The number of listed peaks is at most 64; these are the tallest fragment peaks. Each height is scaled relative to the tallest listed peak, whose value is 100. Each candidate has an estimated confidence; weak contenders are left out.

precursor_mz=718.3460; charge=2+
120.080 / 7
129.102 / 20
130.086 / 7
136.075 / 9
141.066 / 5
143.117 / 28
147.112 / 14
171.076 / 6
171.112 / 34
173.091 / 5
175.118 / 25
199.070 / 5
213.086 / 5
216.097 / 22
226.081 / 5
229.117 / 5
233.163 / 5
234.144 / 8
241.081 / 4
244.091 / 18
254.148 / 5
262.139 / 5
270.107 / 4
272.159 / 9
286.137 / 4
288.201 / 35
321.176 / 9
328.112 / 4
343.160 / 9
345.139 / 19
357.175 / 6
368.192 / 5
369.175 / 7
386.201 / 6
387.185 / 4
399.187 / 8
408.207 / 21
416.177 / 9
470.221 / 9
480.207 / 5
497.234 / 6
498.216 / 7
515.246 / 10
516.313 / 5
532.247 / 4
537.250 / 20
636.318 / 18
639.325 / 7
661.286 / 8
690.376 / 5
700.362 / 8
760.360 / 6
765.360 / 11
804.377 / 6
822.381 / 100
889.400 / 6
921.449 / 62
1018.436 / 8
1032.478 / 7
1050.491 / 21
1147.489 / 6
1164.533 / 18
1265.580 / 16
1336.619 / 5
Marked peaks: 129.10 y1-H2O, 130.09 y1-NH3, 143.12 a2, 147.11 y1, 171.11 b2, 173.09 internal AT, 216.10 internal TN, 226.08 internal NE-H2O, 229.12 internal EV, 234.14 y2, 244.09 internal NE, 254.15 b3-H2O, 272.16 b3, 286.14 internal EVG, 321.18 y3, 343.16 internal NEV, 345.14 internal TNE, 368.19 b4-H2O, 369.18 b4-NH3, 386.20 b4, 408.21 y4, 416.18 internal ATNE, 497.23 b5-H2O, 498.22 b5-NH3, 515.25 b5, 537.25 y5, 636.32 y6, 765.36 y7, 804.38 y8-H2O, 822.38 y8, 921.45 y9, 1032.48 y10-H2O, 1050.49 y10, 1164.53 y11, 1265.58 y12, 1336.62 y13
Best candidate: VATNEVGEVESSSK 99%
Modifications: none
Theoretical neutral mass: 1434.6838 Da
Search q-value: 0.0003
From protein: Titin (Ttn, A2ASS6)
Location: 32395-32408
Protein's organism: Mus musculus
Cleavage: one end was not made by the enzyme
Residues the ladder does not order: none

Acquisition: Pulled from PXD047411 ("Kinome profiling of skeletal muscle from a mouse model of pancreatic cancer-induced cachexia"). The sample material stems from Mus musculus. The sample: strain: C57BL/6J; material: quadriceps muscle; extract: multiplexed kinase inhibitor bead enrichment. Proteolysis: trypsin. MS/MS on Q Exactive HF, fragmentation by HCD.